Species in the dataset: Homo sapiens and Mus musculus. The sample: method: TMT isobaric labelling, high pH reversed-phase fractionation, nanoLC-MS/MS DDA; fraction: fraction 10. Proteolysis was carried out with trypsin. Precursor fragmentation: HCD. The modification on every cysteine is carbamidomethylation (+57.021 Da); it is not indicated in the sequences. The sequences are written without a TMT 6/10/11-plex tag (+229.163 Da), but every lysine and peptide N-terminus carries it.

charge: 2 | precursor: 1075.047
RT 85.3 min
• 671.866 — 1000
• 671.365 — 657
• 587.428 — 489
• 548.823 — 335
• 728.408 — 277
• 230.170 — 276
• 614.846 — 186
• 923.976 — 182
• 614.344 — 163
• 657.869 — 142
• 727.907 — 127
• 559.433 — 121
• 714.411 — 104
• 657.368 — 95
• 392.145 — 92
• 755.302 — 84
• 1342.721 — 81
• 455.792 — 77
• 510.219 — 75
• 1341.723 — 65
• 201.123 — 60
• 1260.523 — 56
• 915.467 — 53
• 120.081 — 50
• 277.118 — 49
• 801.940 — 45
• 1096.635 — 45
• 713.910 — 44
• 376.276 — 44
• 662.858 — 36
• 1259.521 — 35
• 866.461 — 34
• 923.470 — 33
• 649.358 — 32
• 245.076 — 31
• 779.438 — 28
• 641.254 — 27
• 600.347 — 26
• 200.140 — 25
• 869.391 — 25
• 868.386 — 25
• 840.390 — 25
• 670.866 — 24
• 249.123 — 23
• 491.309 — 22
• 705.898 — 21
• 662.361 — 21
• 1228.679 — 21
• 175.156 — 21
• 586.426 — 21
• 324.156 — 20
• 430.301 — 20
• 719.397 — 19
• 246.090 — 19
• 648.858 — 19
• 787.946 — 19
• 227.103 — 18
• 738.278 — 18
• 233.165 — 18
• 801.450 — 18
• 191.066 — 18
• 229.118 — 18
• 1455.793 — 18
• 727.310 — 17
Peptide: KPPEADMNIFEDIGD
Reliability: high
Runners-up: none in contention
PTMs: only the fixed ones; Theoretical neutral mass: 2148.0815 Da; Matched intensity: 61%; Bonds covered: 7 of 14; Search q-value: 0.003; Observed mass: 2148.079 Da; Order not shown by the fragments: P2-D6, F10-D12, G14-D15
Interpreted peaks: 120.081 is immonium F, 191.066 is y2, 230.170 is whole tag, 324.156 is int(PPE), 392.145 is int(FED), 510.219 is int(PPEAD), 559.433 is a1, 587.428 is b1, 614.344 is b7++, 614.846 is b7++ isotope, 662.361 is b8-H2O++, 662.858 is b8-NH3++, 671.365 is b8++, 671.866 is b8++ isotope, 719.397 is b9-NH3++, 727.907 is b9++, 923.470 is b12++, 1096.635 is b6, 1341.723 is b8, 1342.721 is b8 isotope